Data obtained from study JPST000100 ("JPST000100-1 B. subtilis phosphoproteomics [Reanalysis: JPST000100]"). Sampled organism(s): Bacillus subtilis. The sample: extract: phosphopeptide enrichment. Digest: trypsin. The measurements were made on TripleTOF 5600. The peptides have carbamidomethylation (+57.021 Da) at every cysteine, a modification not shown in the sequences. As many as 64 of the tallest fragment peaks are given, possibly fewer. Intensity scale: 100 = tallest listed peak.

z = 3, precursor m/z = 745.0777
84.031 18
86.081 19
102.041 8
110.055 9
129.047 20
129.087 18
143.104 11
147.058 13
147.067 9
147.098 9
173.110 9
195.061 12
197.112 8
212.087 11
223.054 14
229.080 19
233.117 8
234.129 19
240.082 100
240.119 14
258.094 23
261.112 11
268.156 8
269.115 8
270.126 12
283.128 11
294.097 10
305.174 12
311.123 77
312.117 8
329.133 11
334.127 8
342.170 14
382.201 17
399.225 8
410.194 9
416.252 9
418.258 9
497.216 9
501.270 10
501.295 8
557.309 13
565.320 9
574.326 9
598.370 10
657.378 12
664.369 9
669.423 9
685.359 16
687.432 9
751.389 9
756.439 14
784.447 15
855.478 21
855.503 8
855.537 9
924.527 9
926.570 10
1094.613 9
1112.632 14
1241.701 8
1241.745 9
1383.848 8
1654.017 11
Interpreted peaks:
312.117 b3-NH3
418.258 y4
664.369 y6
685.359 b13^2
751.389 y7
855.478 b8
ID: EQAVSALREQVASLSVM(+15.99)IASK (prob. 0.90)
Modified residues: oxidation on M17; Chemical formula: C94H165N27O33S; Monoisotopic mass: 2232.1784 Da; Cleavages seen: 5 of 20; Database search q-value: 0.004; Protein match: ATP synthase subunit b (atpF, P37814); Residues: 124-144